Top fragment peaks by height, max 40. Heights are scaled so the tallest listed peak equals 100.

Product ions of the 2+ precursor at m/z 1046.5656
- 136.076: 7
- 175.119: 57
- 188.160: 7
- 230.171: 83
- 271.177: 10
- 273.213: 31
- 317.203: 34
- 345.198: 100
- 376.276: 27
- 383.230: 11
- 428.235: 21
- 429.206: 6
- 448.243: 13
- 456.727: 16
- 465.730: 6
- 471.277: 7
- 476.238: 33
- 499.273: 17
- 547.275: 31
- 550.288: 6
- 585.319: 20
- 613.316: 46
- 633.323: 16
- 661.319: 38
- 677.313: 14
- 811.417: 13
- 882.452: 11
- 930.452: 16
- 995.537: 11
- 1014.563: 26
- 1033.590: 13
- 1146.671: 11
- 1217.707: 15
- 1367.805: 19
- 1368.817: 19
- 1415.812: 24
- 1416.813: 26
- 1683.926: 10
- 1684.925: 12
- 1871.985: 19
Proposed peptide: (tmt)-DM(ox)ANPTALLLSAVMMLR
Chance of being right: 35%
Could also be: (tmt)-DMANPTALLLSAVM(ox)MLR (confidence 30%); (tmt)-DMANPTALLLSAVMM(ox)LR (confidence 20%); none of these (confidence 15%)
Organism: Mus musculus | Observed mass: 2091.117 Da
Assigned peaks for the leading candidate: 175.12 y1, 230.17 whole tag, 271.18 y2-NH3, 317.20 a1, 345.20 b1, 383.23 int(PTAL), 428.24 b2-CH4SO, 499.27 b3-CH4SO, 550.29 y4, 613.32 b4-CH4SO, 677.31 b4, 811.42 b6-CH4SO, 882.45 b7-CH4SO, 995.54 b8-CH4SO, 1014.56 precursor-CH4SO²⁺, 1033.59 y9, 1146.67 y10, 1217.71 y11, 1415.81 y13, 1416.81 y13+i, 1683.93 y16-CH4SO, 1684.93 y16-CH4SO+i

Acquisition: Sample source (organism): Mus musculus. Sample details: material: skeletal muscle. The peptides result from digestion with trypsin. What were the spectra measured on? Q Exactive HF.